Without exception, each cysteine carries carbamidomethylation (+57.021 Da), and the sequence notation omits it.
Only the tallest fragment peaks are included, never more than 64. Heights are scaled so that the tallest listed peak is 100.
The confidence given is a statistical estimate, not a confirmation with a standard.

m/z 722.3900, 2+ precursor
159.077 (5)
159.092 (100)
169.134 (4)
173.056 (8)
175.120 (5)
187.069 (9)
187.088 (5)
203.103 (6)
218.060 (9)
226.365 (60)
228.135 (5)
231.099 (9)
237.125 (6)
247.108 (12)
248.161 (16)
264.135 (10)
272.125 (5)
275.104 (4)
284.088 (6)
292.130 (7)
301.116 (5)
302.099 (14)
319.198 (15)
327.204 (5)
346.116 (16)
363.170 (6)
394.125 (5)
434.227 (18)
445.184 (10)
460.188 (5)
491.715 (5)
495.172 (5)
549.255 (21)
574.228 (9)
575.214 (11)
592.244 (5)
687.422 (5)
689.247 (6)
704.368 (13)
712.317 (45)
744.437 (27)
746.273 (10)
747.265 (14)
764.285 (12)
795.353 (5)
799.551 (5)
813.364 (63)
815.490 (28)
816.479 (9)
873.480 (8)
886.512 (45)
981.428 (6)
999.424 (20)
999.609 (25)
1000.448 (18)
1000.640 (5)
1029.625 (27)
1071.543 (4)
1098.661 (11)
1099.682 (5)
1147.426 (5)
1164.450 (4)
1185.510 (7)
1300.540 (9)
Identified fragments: 175.120 is y1; 218.060 is b2; 346.116 is b3; 445.184 is b4; 687.422 is y6; 744.437 is y7; 815.490 is y8; 886.512 is y9; 999.609 is y10; 1098.661 is y11
Interpretation: GCQVLAAGSILQAR
Est. probability: 0.99
Close rivals: none in contention
Modifications: only the fixed ones
Monoisotopic mass: 1442.7664 Da
Share of listed intensity explained: 20%
From protein: Serine/threonine-protein kinase MRCK gamma (CDC42BPG, Q6DT37)
Protein positions: 1178-1191
Species: Homo sapiens
Observed mass: 1442.765 Da
Order not shown by the fragments: G1-C2, S9-A13

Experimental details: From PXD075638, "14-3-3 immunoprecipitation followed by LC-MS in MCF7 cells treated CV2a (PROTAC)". Sample origin: Homo sapiens. Sample conditions: strain: MCF7; material: cells; extract: pan-14-3-3 immunoprecipitation. The digesting enzyme was trypsin. Tandem mass spectra were obtained on Orbitrap Exploris 480 by means of HCD fragmentation.